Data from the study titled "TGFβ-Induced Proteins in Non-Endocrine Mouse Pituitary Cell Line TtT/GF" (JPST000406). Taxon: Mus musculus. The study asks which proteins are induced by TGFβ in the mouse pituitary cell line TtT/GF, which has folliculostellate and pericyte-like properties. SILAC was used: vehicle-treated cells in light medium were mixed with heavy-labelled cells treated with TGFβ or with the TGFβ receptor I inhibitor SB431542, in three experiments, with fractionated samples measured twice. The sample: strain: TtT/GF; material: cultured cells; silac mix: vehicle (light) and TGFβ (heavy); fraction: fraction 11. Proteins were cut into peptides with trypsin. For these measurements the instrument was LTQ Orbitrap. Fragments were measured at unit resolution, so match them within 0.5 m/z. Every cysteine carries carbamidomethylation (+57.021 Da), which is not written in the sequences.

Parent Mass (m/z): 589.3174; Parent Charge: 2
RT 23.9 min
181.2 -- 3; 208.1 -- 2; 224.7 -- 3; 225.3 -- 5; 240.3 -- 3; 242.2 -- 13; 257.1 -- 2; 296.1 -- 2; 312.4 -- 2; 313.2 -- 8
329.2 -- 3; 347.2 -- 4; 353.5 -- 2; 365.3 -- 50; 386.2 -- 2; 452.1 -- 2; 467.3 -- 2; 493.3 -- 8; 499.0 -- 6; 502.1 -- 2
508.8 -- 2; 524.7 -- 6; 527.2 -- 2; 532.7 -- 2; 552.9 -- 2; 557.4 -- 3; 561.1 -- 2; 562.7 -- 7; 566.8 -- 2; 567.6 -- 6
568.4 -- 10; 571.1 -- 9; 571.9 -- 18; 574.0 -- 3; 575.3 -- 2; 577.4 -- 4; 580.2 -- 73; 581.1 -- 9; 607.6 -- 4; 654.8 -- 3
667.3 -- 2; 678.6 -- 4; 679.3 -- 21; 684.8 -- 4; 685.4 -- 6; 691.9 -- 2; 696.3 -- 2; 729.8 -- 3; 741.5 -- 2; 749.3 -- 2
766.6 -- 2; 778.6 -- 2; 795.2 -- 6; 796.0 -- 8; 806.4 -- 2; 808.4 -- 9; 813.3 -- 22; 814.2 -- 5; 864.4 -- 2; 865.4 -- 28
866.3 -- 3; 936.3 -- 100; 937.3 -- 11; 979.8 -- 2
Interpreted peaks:
181.2	y1
365.3	y3
493.3	y4
679.3	y6
808.4	y7
865.4	y8
936.3	y9
242.2	b2
313.2	b3
685.4	b7
813.3	b8
347.2	y3-H2O
296.1	b3-NH3
667.3	b7-H2O
795.2	b8-H2O
814.2	b8+i
866.3	y8+i
937.3	y9+i
Top candidate: IQAGEVSQPSR(+6.02)
Match confidence: almost certain, 99%
Other possibilities: nothing close
Molecular formula: C42[13C]6H82N16O18; Theoretical neutral mass: 1176.6194 Da; Precursor error: +0.7 ppm; Bond coverage: 7 of 10; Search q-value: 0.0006; Source protein: Partner of Y14 and mago (Pym1, Q8CHP5); Protein positions: 170-180; Neutral mass: 1176.620 Da; Residues the ladder does not order: I1-Q2, V6-S7, P9-S10